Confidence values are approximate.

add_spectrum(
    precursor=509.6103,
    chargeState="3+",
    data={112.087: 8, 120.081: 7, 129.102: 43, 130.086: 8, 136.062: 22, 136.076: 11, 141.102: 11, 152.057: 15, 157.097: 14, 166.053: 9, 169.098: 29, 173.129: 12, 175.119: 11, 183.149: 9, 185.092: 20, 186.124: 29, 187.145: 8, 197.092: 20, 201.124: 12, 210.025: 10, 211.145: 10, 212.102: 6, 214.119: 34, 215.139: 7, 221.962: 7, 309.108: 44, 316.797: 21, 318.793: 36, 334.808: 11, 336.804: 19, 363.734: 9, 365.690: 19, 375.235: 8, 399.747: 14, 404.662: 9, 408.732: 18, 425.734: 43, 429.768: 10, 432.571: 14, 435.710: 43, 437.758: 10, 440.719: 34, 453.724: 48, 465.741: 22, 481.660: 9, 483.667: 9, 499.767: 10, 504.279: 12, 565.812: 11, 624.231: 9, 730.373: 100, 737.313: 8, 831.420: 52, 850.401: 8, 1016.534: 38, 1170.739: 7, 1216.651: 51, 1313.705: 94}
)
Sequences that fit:
* VNPSLGKTPEEVTR (confidence 99%)
Modified residues: none | Formula: C65H111N19O23 | Mass error: -0.6 ppm | Matched intensity: 40% | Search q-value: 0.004 | Species: Homo sapiens | Cleavage: one end was not made by the enzyme | Order taken from the database: V1-N2, S4-L5, G6-K7, P9-E10, V12-T13
Peak annotations: 175.119 (y(1)+), 375.235 (y(3)+), 504.279 (y(4)+), 730.373 (y(6)+), 365.690 (y(6)++), 831.420 (y(7)+), 1016.534 (y(9)+), 1216.651 (y(11)+), 1313.705 (y(12)+), 214.119 (b(2)+), 499.767 (y(9)-H2O++), 197.092 (b(2)-NH3+), 186.124 (a(2)+), 112.087 (immonium R-NH3)

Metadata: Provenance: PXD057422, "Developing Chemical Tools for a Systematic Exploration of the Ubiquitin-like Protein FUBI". Organism: Homo sapiens. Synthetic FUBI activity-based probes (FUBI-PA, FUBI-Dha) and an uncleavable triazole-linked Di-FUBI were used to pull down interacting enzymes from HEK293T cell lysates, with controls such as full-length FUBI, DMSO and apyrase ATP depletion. Sample conditions: strain: HEK293T; material: cell lysate pulldown; extract: neutravidin affinity pulldown. Enzymatic digestion was performed using trypsin. MS used: Orbitrap Exploris 480. Where isotope peaks gave a fragment's charge, it was converted to its singly charged m/z.